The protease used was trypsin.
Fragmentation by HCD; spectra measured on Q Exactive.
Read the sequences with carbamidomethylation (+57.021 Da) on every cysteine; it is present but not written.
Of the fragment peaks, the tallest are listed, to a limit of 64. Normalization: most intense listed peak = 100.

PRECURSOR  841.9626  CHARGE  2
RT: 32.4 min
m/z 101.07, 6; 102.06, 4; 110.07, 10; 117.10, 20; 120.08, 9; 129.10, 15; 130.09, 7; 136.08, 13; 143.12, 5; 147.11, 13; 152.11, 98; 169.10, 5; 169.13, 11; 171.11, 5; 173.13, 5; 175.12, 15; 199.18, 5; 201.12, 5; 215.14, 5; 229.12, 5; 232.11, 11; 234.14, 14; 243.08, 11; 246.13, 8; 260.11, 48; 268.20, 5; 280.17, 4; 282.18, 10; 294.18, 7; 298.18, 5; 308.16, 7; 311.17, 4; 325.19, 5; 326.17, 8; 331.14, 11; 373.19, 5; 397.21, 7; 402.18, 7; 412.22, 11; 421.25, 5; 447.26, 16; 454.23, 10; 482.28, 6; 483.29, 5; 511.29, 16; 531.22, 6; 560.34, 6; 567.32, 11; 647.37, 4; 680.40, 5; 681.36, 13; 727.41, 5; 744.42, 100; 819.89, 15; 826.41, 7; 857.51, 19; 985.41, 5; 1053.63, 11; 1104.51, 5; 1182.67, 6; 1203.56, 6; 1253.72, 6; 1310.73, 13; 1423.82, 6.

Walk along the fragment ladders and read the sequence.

The precursor is at m/z 841.9626, its charge is 2+, and its neutral mass is 1681.911 Da.

y ladder as read from the C-terminus, with water plus a proton (19.018) as the base:
y1 147.11: +128.09 = K
y2 234.14: +87.03 = S
y4 447.26: +213.12 = tentatively G + R, or N + V, order unknown
y5 560.34: +113.08 = L/I
y6 647.37: +87.03 = S
y7 744.42: +97.05 = P
y8 857.51: +113.09 = L/I
y 1053.63: +196.12 = tentatively P + V, order unknown
y 1182.67: +129.04 = E
y 1253.72: +71.05 = A
y 1310.73: +57.01 = G
y 1423.82: +113.09 = L/I
From the last y ion to the intact peptide (MH+): 259.10 = tentatively C(+57.02) + V, or M + Q, order unknown

Stepping through the b ions from the N-terminus, beginning from a proton (1.007):
b2 260.11: +259.10 = tentatively C(+57.02) + V, or M + Q, order unknown
b3 373.19: +113.08 = L/I
b 826.41: +453.22 = a gap (residues unknown)

From these steps alone: <gap 259.10>LGAE<gap 196.12>LPSL<gap 213.12>SK. I and L are not distinguished.

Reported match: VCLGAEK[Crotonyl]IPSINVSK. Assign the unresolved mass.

259.10 Da is VC[Carbamidomethyl], whose residues add up to 259.099.
196.12 Da is K[Crotonyl], whose residues add up to 196.121.
213.12 Da is NV, whose residues add up to 213.111.
The peptide's calculated mass is 1681.907 Da.

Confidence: high
Fragment ions: y1 (147.11) | y2 (234.14) | y4 (447.26) | y5 (560.34) | y6 (647.37) | y7 (744.42) | y8 (857.51) | y9 (1053.63) | y10 (1182.67) | y11 (1253.72) | y12 (1310.73) | y13 (1423.82) | b2 (260.11) | b3 (373.19) | b7 (826.41) | y1-H2O (129.10) | y1-NH3 (130.09) | y7-NH3 (727.41) | a2 (232.11) | int(IPS-H2O) (280.17) | int(IPS) (298.18) | int(CLG) (331.14) | int(AEK[Crotonyl]) (397.21) | int(CLGA) (402.18) | int(PSIN) (412.22) | int(GAEK[Crotonyl]) (454.23) | int(PSINV) (511.29) | E immonium (102.06)